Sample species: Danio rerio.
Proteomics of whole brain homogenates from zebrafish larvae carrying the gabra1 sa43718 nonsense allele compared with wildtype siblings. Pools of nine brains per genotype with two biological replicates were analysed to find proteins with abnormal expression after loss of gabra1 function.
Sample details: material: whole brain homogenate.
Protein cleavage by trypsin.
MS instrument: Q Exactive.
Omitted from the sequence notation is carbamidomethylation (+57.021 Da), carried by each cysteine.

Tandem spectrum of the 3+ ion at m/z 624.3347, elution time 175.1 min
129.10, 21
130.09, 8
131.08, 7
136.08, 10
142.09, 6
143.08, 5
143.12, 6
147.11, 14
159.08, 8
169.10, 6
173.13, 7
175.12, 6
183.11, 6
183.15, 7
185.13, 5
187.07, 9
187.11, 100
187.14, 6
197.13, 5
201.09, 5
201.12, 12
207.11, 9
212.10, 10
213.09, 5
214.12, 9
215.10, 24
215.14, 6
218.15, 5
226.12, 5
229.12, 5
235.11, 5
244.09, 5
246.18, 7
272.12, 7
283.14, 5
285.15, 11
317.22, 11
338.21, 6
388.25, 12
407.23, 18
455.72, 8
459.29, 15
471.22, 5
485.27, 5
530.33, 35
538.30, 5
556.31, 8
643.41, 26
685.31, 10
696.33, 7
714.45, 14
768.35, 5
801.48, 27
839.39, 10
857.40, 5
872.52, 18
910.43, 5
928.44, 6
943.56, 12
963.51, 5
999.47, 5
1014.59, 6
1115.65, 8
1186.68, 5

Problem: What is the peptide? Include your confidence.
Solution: DVGEGNLATAAASALAAAAVK
Estimated confidence: 99%
Close rivals: none close

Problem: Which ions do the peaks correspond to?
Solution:
ion	m/z
a2	187.11
y6	530.33
y9	801.48
y7	643.41
b2	215.10
y1-H2O	129.10
y10	872.52
y5	459.29
y1	147.11
y8	714.45
y11	943.56
y4	388.25
internal GNL	285.15
y3	317.22
b9-H2O	839.39
b7	685.31
internal GE	187.07
internal AAA	214.12
y1-NH3	130.09
internal AS	159.08
internal AS-CO	131.08
y2	246.18
b3	272.12
b10	928.44
y12	1014.59
internal AA	143.08
b11	999.47
y14	1186.68
b10-H2O	910.43
internal GEG	244.09
internal LA	185.13
b9	857.40

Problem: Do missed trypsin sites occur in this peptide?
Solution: Zero.

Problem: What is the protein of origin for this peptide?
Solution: SWI/SNF complex subunit SMARCC2 (smarcc2, A0A8M9Q5E9), residues 844 to 864.

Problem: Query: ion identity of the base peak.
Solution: The peak at m/z 187.11 belongs to a2, i.e. the first 2 residues (DV), charge 1+, minus CO.

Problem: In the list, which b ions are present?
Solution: b2, b3, b7, b9, b10 and b11.